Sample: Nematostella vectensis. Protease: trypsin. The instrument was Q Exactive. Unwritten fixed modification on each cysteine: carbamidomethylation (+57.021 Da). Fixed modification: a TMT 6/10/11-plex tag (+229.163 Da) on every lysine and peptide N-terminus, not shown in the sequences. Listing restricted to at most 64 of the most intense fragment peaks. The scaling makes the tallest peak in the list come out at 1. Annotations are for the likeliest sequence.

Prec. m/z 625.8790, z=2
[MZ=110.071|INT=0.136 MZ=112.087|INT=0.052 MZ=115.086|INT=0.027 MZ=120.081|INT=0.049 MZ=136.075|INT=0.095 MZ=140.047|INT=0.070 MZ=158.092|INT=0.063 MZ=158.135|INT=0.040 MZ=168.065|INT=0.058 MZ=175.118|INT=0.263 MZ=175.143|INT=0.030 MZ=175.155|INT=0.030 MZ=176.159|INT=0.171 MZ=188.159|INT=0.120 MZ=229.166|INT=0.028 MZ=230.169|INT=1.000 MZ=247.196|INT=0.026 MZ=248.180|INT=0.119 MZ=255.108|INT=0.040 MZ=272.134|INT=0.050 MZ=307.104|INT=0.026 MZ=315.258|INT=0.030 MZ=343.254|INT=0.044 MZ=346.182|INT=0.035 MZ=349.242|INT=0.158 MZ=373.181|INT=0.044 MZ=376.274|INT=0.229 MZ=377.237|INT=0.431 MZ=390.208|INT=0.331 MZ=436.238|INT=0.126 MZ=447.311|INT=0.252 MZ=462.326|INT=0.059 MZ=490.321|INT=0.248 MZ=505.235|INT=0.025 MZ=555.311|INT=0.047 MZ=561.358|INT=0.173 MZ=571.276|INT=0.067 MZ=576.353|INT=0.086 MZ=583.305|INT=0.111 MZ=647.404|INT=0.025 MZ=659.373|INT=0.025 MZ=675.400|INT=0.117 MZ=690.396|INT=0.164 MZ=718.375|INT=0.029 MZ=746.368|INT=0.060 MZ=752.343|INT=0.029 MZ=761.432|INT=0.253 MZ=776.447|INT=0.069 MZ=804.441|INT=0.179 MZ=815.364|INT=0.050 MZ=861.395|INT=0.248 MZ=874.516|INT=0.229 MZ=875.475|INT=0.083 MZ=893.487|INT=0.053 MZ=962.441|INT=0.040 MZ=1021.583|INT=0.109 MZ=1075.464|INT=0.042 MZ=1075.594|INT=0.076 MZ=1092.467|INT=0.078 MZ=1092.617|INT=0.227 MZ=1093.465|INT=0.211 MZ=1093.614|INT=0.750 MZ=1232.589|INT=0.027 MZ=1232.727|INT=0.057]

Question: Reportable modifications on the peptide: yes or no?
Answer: No modifications to list.

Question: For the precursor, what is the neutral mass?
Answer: 1249.743 Da, obtained as 2 × (m/z − 1.00728).

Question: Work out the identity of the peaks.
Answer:
376.274 y1
447.311 y2
576.353 y3
690.396 y4
761.432 y5
874.516 y6
377.237 b1
490.321 b2
561.358 b3
675.400 b4
804.441 b5
875.475 b6
349.242 a1
462.326 a2
647.404 a4
776.447 a5
120.081 immonium F
230.169 tag ion

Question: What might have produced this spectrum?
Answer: FLANEAK [0.99]

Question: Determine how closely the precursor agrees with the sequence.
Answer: -0.1 ppm, based on a calculated m/z of 625.8791.

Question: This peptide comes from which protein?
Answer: 6-phosphogluconate dehydrogenase, decarboxylating (NEMVEDRAFT_v1g230495, A7SLT6), residues 44 to 50.